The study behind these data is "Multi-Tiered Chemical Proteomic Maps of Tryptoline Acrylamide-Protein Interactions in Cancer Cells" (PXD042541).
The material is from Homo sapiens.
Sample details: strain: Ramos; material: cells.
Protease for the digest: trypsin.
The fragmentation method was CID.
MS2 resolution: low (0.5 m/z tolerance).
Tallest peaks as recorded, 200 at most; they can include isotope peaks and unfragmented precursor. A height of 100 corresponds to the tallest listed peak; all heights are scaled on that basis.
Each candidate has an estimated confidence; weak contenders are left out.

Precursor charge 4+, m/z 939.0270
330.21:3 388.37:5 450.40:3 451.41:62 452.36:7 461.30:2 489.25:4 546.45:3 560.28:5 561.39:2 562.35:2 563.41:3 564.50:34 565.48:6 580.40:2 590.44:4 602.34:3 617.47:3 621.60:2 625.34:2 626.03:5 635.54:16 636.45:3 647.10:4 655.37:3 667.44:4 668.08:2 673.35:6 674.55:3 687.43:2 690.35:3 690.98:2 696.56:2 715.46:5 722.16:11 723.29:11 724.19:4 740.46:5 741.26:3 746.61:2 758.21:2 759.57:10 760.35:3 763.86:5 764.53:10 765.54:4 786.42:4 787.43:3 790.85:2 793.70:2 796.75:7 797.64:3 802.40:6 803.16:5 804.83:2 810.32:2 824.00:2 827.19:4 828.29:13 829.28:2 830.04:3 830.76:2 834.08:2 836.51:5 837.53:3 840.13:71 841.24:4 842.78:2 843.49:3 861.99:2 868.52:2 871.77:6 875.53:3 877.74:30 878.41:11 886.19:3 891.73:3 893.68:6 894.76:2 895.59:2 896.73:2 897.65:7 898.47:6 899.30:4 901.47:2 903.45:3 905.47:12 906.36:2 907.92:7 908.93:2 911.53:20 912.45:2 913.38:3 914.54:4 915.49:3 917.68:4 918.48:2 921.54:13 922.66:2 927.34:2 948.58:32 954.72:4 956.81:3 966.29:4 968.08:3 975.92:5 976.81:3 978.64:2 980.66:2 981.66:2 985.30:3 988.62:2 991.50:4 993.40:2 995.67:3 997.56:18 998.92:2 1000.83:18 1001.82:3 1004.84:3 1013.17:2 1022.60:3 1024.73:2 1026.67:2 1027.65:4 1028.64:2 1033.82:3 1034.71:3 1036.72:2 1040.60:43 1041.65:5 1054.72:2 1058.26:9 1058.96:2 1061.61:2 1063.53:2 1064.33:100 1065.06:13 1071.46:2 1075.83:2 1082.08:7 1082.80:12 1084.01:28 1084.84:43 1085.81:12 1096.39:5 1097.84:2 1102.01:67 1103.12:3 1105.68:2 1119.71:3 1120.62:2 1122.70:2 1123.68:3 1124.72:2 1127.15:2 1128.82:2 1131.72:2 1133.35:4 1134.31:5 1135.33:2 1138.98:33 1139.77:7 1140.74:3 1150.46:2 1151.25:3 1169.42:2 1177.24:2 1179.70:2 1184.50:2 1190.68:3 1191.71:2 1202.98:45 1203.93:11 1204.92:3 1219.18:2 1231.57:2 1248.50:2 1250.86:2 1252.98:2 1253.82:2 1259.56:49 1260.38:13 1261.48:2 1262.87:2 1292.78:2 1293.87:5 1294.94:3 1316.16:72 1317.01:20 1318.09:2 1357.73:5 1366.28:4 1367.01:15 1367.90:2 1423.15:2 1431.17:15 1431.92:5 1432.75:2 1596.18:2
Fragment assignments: y1 (451.41) | y2 (564.50) | y3 (635.54) | y4 (764.53) | y5 (893.68) | y6 (1022.60) | y7 (1123.68) | y12++ (877.74) | b6 (1250.86) | b9++ (828.29) | b12++ (1000.83) | b14++ (1138.98) | b15++ (1202.98) | b16++ (1259.56) | b17++ (1316.16) | b19++ (1431.17) | y14-H2O++ (997.56) | y1 M+1 (452.36) | y2 M+1 (565.48) | y3 M+1 (636.45) | y4 M+1 (765.54) | y5 M+1 (894.76) | y7 M+1 (1124.72)
Putative IDs:
1) (tmtpro)-ALESIK(tmtpro)EFQSEEYLQIITEEEALK(tmtpro) [99%]
Mods: a TMTpro tag on the N-terminus, a TMTpro tag on K6 and a TMTpro tag on K24 | Formula: C151[13C]21H277N31[15N]6O54 | Intensity explained: 30% | From protein: DNA topoisomerase 2-binding protein 1 (TOPBP1, Q92547) | Taxon: Homo sapiens